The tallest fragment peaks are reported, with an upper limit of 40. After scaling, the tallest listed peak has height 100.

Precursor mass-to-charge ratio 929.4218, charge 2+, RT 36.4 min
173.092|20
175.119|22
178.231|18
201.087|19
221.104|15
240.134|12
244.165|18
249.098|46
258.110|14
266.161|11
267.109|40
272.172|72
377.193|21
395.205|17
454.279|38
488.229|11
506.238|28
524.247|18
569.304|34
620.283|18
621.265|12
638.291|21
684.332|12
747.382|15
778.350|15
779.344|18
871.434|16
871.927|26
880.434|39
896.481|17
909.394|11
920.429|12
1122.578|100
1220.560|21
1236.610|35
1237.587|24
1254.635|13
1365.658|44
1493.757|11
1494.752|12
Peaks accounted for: {"175.119": "y1", "249.098": "b2-H2O", "266.161": "int. HK", "267.109": "b2", "272.172": "y2", "377.193": "b3-H2O", "395.205": "b3", "454.279": "y4-H3PO4", "506.238": "b4-H2O", "524.247": "b4", "569.304": "y5-H3PO4", "620.283": "b5-H2O", "621.265": "b5-NH3", "638.291": "b5", "684.332": "y6-H3PO4", "747.382": "y13-H3PO4++", "880.434": "precursor-H3PO4++", "896.481": "y8-H3PO4", "1122.578": "y10-H3PO4", "1220.560": "y10", "1365.658": "y12-H3PO4", "1493.757": "y13-H3PO4", "1494.752": "y13-H3PO4 isotope"}
Rank 1: EHKENPELVDDLS(+79.97)PR
Conf.: 0.99
Calculated mass: 1856.8306 Da; Mass error: -0.8 ppm; Share of listed intensity explained: 69%; Cleavages seen: 6 of 14; Protein: Protein piccolo (Pclo, Q9QYX7); Position in protein: 1427-1441; Order not shown by the fragments: E1-H2, P6-S13

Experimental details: In terms of species, the sample is from Mus musculus. Recorded for this sample: strain: C57; material: sensorimotor cortex homogenate; treatment: monomeric alpha-synuclein (control); time: 3 months post-injection; extract: phosphopeptide enrichment (PolyMAC). Cleaved with trypsin. Fragmentation by HCD; spectra measured on Orbitrap Fusion Lumos.